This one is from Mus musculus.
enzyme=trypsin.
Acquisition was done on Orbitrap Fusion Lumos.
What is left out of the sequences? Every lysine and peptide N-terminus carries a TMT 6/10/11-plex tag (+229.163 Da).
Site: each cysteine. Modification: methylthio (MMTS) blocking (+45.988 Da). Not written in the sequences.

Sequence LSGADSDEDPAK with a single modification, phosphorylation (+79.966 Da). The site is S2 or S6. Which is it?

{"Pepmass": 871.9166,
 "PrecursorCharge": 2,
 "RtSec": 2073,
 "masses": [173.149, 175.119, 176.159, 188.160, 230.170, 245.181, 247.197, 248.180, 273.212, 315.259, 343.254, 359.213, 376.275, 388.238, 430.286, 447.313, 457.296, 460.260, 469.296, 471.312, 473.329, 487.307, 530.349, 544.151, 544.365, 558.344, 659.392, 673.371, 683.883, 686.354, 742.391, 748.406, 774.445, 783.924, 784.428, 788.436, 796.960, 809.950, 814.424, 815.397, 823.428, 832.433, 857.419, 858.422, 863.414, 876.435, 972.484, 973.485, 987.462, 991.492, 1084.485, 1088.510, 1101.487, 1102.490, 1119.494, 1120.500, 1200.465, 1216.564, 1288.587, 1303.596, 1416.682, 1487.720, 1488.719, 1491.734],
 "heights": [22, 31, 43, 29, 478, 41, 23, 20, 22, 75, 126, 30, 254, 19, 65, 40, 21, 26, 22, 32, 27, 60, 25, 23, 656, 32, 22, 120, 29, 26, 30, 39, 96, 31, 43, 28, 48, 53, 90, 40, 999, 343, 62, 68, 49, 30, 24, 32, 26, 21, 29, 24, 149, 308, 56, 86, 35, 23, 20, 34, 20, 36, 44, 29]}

The site that agrees with b3 at 487.307, b4 at 558.344 and b5 at 673.371 is S6 and not S2. Modification site S6, peptide LSGADS(+79.97)DEDPAK.

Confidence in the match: almost certain, 99%
Peaks accounted for:
  376.275 y1 +K
  447.313 y2 +A
  544.365 y3 +P
  659.392 y4 +D
  788.436 y5 +E
  343.254 b1 +L
  430.286 b2 +S
  487.307 b3 +G
  558.344 b4 +A
  673.371 b5 +D
  972.484 y7-H3PO4
  469.296 b3-H2O
  742.391 b6-H3PO4
  857.419 b7-H3PO4
  1101.487 b9-H3PO4
  315.259 a1
  530.349 a4
  230.170 intact tag
  858.422 b7-H3PO4 iso1